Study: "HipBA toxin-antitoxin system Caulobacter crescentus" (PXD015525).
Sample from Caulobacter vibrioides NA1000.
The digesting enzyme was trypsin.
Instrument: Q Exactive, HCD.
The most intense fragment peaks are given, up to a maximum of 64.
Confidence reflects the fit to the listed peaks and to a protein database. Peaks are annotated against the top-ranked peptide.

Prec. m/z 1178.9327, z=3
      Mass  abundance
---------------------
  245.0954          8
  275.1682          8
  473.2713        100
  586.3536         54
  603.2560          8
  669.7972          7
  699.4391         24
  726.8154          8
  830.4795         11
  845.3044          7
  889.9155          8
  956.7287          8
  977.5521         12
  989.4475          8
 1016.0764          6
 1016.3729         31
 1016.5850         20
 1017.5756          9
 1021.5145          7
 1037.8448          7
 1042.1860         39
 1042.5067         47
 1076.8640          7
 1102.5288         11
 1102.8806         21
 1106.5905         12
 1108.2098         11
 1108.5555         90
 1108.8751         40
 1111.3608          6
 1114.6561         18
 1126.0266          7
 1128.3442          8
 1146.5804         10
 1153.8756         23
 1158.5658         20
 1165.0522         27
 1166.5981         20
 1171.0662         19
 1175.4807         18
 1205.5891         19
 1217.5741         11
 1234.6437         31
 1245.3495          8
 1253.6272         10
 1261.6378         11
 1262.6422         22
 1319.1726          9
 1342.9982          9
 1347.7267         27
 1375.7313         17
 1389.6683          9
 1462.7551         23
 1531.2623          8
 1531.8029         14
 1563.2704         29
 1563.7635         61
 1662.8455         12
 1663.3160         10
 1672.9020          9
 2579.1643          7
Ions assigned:
- y3, 275.1682
- y5, 473.2713
- y6, 586.3536
- y7, 699.4391
- y8, 830.4795
- y9, 977.5521
- y10, 1106.5905
- y31 3+, 1108.2098
- y11, 1234.6437
- y24 2+, 1261.6378
- y12, 1347.7267
- y13, 1462.7551
- y15, 1672.9020
Best hit: VLPTPM[+15.9949]MNIINGGAHADNPIDIQEFMILPTGAK
Chance of being right: 45%
Other candidates: VLPTPMM[+15.9949]NIINGGAHADNPIDIQEFMILPTGAK 45%
The peaks do not settle the modification site.